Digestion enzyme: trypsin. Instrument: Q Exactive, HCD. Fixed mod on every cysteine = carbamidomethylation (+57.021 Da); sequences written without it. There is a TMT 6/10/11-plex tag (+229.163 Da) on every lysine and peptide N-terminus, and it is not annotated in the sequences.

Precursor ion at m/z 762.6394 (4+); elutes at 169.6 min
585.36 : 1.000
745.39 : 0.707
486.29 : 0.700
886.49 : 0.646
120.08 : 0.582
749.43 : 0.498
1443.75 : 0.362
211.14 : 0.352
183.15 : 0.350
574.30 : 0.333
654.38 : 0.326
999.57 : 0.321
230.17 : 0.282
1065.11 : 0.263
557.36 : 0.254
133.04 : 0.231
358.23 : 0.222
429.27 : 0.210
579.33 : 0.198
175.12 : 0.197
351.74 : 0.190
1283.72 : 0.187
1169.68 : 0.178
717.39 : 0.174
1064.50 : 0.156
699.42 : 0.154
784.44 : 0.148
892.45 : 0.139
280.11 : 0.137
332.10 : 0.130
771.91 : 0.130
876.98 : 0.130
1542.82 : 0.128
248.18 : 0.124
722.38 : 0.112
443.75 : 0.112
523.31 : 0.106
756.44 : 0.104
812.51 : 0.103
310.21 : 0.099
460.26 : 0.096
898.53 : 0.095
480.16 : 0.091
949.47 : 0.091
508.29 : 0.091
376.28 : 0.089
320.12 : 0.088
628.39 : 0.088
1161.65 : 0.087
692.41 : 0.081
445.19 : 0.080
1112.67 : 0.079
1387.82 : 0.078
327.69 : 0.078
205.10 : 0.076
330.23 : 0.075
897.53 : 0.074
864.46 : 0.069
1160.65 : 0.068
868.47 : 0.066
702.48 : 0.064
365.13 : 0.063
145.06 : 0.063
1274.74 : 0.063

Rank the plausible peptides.
QAGVCFGDSGSPLVCNGLIHGIASFVR, almost certain, 99%

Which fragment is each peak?
120.08 (imm F), 133.04 (imm C(cam)), 145.06 (int(SG)), 175.12 (y1), 183.15 (int(PL-CO)), 205.10 (int(FG)), 211.14 (int(PL)), 230.17 (whole tag), 310.21 (int(PLV)), 320.12 (int(FGD)), 330.23 (a1), 332.10 (int(CNG)), 358.23 (b1), 365.13 (int(CFG)), 429.27 (b2), 443.75 (y8^2), 445.19 (int(CNGL)), 480.16 (int(CFGD)), 486.29 (b3), 508.29 (y4), 557.36 (a4), 579.33 (y5), 585.36 (b4), 692.41 (y6), 717.39 (a5), 722.38 (y13^2), 745.39 (b5), 749.43 (y7), 771.91 (y14^2), 864.46 (a6), 868.47 (y8-H2O), 876.98 (y16^2), 886.49 (y8), 892.45 (b6), 949.47 (b7), 999.57 (y9), 1064.50 (b8), 1112.67 (y10), 1169.68 (y11), 1283.72 (y12), 1443.75 (y13), 1542.82 (y14)

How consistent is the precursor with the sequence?
Theoretical m/z 762.6403; mass error -1.1 ppm.

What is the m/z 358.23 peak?
The ion at m/z 358.23 is b1, corresponding to the first residue (Q), charge 1+.

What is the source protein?
Neutrophil elastase (ELANE, P08246), residues 194 to 220.

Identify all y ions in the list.
y1, y4, y5, y6, y7, y8, y9, y10, y11, y12, y13, y14 and y16.